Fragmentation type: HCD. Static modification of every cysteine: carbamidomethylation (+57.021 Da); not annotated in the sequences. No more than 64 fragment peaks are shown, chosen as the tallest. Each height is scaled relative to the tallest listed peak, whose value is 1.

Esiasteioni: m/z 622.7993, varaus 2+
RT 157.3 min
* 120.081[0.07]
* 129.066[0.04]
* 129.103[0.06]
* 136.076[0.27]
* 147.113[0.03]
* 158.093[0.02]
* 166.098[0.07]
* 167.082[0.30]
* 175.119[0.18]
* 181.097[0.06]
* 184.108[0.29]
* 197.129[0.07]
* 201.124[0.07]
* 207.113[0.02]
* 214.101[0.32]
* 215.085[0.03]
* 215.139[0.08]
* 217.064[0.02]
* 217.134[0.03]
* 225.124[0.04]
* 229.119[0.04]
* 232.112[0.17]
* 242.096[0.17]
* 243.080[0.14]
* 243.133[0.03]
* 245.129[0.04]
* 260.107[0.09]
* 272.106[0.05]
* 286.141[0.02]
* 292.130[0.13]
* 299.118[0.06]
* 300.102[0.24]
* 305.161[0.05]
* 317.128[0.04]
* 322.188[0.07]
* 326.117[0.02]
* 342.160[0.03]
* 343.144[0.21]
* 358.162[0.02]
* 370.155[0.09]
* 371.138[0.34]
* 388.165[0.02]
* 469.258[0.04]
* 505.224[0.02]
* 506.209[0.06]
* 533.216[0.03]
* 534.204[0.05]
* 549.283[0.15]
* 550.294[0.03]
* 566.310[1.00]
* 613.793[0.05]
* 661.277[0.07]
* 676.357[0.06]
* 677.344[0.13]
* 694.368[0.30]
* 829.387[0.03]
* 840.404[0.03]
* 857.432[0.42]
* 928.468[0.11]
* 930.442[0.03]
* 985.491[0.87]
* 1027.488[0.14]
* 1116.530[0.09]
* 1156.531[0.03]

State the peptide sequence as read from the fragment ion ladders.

Neutral mass 1243.584 Da (precursor m/z 622.7993, 2+).

The y series is read from the C-terminus and starts from water plus a proton (19.018):
y1 175.119: +156.101 = R
y2 322.188: +147.069 = F
y3 469.258: +147.070 = F
y4 566.310: +97.052 = P
y5 694.368: +128.058 = Q
y6 857.432: +163.064 = Y
y7 928.468: +71.036 = A
y8 985.491: +57.023 = G
y9 1116.530: +131.039 = M
What remains between the final y ion and the whole peptide (MH+)? 128.06 = Q

b series read N-terminus first; origin at a proton (1.007):
b2 260.107: +259.100 = possibly C(+57.02) + V, or M + Q
b3 317.128: +57.021 = G
b4 388.165: +71.037 = A

The matching sequence is QMGAYQPFFR, which has a calculated mass of 1243.581 Da.

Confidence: firm, 99%
Peak identities: y1 = 175.119; y2 = 322.188; y3 = 469.258; y4 = 566.310; y5 = 694.368; y6 = 857.432; y7 = 928.468; y8 = 985.491; y9 = 1116.530; b2 = 260.107; b3 = 317.128; b4 = 388.165; y1-NH3 = 158.093; y2-NH3 = 305.161; y4-NH3 = 549.283; y5-NH3 = 677.344; y6-NH3 = 840.404; b2-H2O = 242.096; b2-NH3 = 243.080; b3-H2O = 299.118; b3-NH3 = 300.102; b4-H2O = 370.155; b4-NH3 = 371.138; b5-H2O = 533.216; b5-NH3 = 534.204; b6-H2O = 661.277; a2 = 232.112; prec-H2O++ = 613.793; GA internal = 129.066; PF-CO internal = 217.134; PF internal = 245.129; YQ internal = 292.130; imm. F = 120.081; imm. Y = 136.076